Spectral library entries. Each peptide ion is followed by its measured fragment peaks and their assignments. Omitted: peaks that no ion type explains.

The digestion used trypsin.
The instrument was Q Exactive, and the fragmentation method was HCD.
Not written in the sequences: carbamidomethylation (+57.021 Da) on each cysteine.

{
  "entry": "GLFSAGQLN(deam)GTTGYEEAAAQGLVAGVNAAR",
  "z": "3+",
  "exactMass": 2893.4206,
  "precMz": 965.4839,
  "mz": [200.103, 246.155, 257.124, 299.170, 318.181, 405.216, 431.235, 458.240, 476.250, 530.305, 587.326, 644.297, 658.363, 661.330, 756.410, 757.431, 774.419, 870.520, 927.538, 1047.509, 1055.595, 1126.632, 1148.562, 1181.595, 1197.676, 1205.578, 1368.634],
  "ab": [8, 9, 10, 11, 9, 8, 22, 10, 7, 12, 100, 8, 94, 19, 8, 76, 31, 23, 95, 8, 45, 30, 8, 9, 12, 8, 9],
  "assignment": ["internal AQ", "y2", "internal AGQ", "internal GQL", "b3", "b4", "y4", "b5-H2O", "b5", "y5", "y6", "b7-NH3", "y7", "b7", "b8-H2O", "y8", "b8", "y9", "y10", "b11", "y11", "y12", "b12", "y24^2", "y13", "b13", "b14"]
}
Confidence in the match: probable

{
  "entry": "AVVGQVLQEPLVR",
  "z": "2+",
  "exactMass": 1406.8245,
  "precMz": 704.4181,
  "mz": [101.071, 102.055, 143.118, 171.113, 175.119, 270.183, 285.156, 327.203, 384.225, 455.261, 484.323, 554.331, 613.366, 741.423, 854.508, 906.508, 953.577, 1081.627, 1138.657],
  "ab": [46, 7, 44, 65, 40, 13, 49, 12, 12, 19, 41, 11, 34, 58, 100, 61, 54, 9, 58],
  "assignment": ["immonium Q", "immonium E", "a2", "b2", "y1", "b3", "internal VGQ", "b4", "internal VVGQ", "b5", "y4", "b6", "y5", "y6", "y7", "b9-H2O", "y8", "y9", "y10"]
}
Confidence in the match: confident